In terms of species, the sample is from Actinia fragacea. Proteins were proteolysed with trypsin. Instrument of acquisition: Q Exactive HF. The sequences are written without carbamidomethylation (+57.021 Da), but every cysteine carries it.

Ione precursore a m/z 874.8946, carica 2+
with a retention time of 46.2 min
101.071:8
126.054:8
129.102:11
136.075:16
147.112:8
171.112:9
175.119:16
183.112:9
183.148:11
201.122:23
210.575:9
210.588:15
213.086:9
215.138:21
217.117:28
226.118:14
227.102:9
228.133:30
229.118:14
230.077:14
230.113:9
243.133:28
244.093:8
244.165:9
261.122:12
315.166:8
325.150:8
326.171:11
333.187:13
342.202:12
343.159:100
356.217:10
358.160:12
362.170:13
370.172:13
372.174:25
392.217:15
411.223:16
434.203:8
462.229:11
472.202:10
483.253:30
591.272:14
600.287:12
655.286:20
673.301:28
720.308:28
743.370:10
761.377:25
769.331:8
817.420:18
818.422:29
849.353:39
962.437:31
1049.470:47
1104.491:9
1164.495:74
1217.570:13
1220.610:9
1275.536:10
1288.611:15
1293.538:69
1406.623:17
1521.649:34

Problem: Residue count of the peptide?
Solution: 15 residues.

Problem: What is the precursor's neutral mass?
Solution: 1747.775 Da, which is the difference m/z − 1.00728 multiplied by 2.

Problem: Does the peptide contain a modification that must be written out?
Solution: No, none to report.

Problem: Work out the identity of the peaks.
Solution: 343.159 [b3], 1164.495 [y10], 1293.538 [y11], 1049.470 [y9], 849.353 [y7], 1521.649 [y13], 962.437 [y8], 228.133 [b2], 243.133 [int. LE], 720.308 [y6], 372.174 [int. LEE], 201.122 [int. SL], 215.138 [int. LE-CO], 1406.623 [y12], 175.119 [y1], 230.077 [int. ND], 591.272 [y5], 229.118 [int. DL], 333.187 [y3], 358.160 [int. DLE], 462.229 [y4], 1275.536 [y11-H2O], 472.202 [int. NDLE], 183.112 [int. SL-H2O], 325.150 [b3-H2O], 769.331 [b7-H2O], 315.166 [a3]

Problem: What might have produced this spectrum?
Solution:
#1 INDLEDSLEEEESAR [99%]

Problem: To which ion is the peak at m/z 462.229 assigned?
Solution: m/z: 462.229 | Ion: y4 | Description: the last 4 residues (ESAR), charge 1+

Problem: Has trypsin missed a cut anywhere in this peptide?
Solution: There are none.